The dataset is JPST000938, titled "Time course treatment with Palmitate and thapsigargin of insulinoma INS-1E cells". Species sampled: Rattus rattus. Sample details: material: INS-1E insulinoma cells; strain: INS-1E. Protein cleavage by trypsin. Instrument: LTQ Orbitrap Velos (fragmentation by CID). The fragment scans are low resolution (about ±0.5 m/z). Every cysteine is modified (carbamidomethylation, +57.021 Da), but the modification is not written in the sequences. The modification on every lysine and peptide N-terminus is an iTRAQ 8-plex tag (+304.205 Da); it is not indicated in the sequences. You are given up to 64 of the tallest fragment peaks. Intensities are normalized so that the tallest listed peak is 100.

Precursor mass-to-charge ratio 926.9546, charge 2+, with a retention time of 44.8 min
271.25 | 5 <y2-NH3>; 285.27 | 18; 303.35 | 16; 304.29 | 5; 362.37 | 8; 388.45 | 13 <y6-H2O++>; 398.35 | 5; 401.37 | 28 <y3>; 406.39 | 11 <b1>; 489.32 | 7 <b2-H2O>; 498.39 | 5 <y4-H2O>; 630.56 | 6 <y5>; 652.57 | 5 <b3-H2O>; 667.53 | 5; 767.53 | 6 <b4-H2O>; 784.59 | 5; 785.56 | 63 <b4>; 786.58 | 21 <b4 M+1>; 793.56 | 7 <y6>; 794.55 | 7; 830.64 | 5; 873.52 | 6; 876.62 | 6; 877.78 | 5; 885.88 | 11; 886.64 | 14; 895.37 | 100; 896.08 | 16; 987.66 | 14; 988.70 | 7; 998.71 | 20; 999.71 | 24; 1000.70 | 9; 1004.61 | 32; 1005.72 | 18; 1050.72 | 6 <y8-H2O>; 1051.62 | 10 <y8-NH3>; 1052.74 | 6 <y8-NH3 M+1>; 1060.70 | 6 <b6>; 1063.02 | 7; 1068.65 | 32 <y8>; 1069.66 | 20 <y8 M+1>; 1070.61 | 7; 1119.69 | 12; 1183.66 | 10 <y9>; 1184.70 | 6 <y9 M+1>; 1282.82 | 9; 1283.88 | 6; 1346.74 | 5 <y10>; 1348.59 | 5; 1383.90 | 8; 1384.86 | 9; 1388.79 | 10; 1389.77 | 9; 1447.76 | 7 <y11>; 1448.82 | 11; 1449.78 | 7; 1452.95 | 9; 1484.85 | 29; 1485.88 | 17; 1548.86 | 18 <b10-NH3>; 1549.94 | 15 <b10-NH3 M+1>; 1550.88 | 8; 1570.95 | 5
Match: TTYDQM(+15.99)YNDLLR
Conf.: 0.99
PTMs: oxidation on M6 | Monoisotopic mass: 1851.8980 Da | Error: -1.8 ppm | Cleavages seen: 7 of 11 | Stretches of unproven order: Q5-M6, N8-D9, L10-R12